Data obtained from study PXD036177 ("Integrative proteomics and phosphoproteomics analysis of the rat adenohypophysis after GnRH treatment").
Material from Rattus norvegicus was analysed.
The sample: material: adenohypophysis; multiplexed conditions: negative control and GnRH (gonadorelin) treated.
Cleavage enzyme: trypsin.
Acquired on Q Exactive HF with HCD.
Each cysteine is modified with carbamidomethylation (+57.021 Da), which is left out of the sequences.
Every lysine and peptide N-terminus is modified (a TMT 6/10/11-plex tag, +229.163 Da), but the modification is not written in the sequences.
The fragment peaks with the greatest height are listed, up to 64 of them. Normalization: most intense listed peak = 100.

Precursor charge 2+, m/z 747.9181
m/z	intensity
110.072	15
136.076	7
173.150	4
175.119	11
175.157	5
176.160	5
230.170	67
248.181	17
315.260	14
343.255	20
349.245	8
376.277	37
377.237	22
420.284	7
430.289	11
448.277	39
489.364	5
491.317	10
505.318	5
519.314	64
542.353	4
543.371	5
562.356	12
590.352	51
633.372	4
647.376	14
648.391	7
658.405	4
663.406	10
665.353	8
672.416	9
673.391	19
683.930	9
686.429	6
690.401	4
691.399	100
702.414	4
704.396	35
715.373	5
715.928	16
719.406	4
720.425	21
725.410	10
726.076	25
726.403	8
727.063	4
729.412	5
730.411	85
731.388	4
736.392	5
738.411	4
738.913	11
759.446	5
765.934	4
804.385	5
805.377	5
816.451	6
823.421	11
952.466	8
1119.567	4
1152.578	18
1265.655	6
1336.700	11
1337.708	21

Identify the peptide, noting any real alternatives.
ISIESACEK (0.99)

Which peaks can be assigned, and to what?
| m/z | ion |
|---|---|
| 230.170 | whole tag |
| 315.260 | a1+ |
| 343.255 | b1+ |
| 376.277 | y1+ |
| 430.289 | b2+ |
| 505.318 | y2+ |
| 543.371 | b3+ |
| 665.353 | y3+ |
| 672.416 | b4+ |
| 736.392 | y4+ |
| 738.913 | p-H2O++ |
| 759.446 | b5+ |
| 823.421 | y5+ |
| 952.466 | y6+ |
| 1119.567 | b8+ |
| 1152.578 | y8+ |